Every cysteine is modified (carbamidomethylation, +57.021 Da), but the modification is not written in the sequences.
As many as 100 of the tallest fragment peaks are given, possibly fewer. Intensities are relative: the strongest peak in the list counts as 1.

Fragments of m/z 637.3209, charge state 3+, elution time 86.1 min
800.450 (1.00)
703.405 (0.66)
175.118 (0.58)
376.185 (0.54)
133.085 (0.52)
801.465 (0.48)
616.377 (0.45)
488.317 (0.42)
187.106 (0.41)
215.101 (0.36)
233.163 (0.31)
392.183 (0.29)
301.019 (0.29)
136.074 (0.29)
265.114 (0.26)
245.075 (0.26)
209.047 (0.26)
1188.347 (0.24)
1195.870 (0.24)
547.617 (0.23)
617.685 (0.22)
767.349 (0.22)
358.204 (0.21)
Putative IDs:
1. LFDVEYVDEPSQSLIR (strong, 90%)
Mods: none; Calculated monoisotopic mass: 1908.9469 Da; Explained intensity: 63%; Bonds covered: 7 of 15; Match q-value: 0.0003; Order not shown by the fragments: L1-D3, V4-Y6, V7-E9, S13-I15
Ion assignments:
  175.118 y1
  488.317 y4
  616.377 y5
  703.405 y6
  800.450 y7
  376.185 b3
  767.349 b6
  233.163 a2
  187.106 internal-DV-CO
  215.101 internal-DV
  245.075 internal-DE
  136.074 Imm-Y

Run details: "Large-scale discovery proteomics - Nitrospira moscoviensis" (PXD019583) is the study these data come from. Organism: Nitrospira moscoviensis. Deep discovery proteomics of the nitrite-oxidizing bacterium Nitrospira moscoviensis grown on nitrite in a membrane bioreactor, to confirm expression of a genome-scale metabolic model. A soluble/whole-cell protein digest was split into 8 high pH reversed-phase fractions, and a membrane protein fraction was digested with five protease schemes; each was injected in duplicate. Conditions of this sample: run type: fraction series; strain: M-1; genome: NZ_CP011801.1; material: cells; medium: NOB mineral salts medium with nitrite; setting: membrane bioreactor, steady state; extract: soluble protein fraction, high pH reversed-phase fractionated; fraction: high pH fraction 4. The proteins underwent trypsin digestion. MS instrument: Q Exactive.